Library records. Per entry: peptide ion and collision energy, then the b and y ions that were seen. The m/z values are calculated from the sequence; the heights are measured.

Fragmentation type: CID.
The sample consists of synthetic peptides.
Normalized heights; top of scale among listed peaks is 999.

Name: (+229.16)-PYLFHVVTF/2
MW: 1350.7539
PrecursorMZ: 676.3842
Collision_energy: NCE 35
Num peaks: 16
267.13 54 y2
366.20 21 y3
444.25 999 b5++
465.27 11 y4
490.29 21 b2
493.79 978 b6++
513.28 75 y8++
543.32 817 b7++
593.84 376 b8++
602.33 86 y5
603.37 172 b3
749.40 21 y6
750.44 301 b4
887.50 161 b5
986.57 140 b6
1085.63 32 b7

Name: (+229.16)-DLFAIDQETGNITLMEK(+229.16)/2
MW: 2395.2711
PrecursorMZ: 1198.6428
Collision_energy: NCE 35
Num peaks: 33
345.20 70 b1
376.28 170 y1
458.28 190 b2
505.32 100 y2
605.35 370 b3
618.35 10 y9++
636.36 260 y3
676.39 500 b4
749.44 180 y4
789.47 370 b5
850.49 340 y5
904.50 999 b6
963.57 140 y6
970.01 30 y15++
1026.55 20 y16++
1032.56 120 b7
1077.62 110 y7
1134.64 310 y8
1161.60 260 b8
1235.69 410 y9
1262.65 120 b9
1319.67 50 b10
1364.73 180 y10
1433.71 120 b11
1492.79 529 y11
1546.80 170 b12
1607.81 400 y12
1647.84 90 b13
1720.90 130 y13
1760.93 40 b14
1791.94 150 y14
1891.97 30 b15
1939.00 60 y15

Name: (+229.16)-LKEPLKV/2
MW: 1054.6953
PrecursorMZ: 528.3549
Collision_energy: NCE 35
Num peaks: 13
228.66 60 y4++
246.18 140 y2
349.23 60 b4++
359.27 50 y3
405.77 999 b5++
456.32 50 y4
469.82 170 b6++
471.35 30 b2
600.39 20 b3
697.44 400 b4
713.46 10 y6
810.53 430 b5
938.62 20 b6

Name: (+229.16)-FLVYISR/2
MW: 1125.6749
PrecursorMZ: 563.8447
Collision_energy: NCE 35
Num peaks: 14
175.12 160 y1
262.15 40 y2
319.19 70 y5++
375.24 70 y3
375.73 240 y6++
377.24 440 b1
490.32 420 b2
538.30 230 y4
589.39 679 b3
637.37 330 y5
750.45 569 y6
752.45 999 b4
865.54 589 b5
952.57 400 b6

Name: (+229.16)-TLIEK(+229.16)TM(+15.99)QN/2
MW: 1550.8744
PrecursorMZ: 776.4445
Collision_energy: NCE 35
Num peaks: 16
331.22 71 b1
444.30 178 b2
509.20 36 y4
522.35 143 b5++
557.39 178 b3
572.87 178 b6++
611.34 71 y8++
646.39 178 b7++
686.43 250 b4
710.42 999 b8++
866.46 71 y5
995.50 107 y6
1043.69 71 b5
1108.59 36 y7
1144.73 36 b6
1221.67 71 y8

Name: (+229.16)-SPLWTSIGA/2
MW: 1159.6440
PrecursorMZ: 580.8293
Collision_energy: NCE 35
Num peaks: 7
260.16 167 y3
347.19 333 y4
448.24 666 y5
527.34 666 b3
713.42 833 b4
814.47 500 b5
901.50 999 b6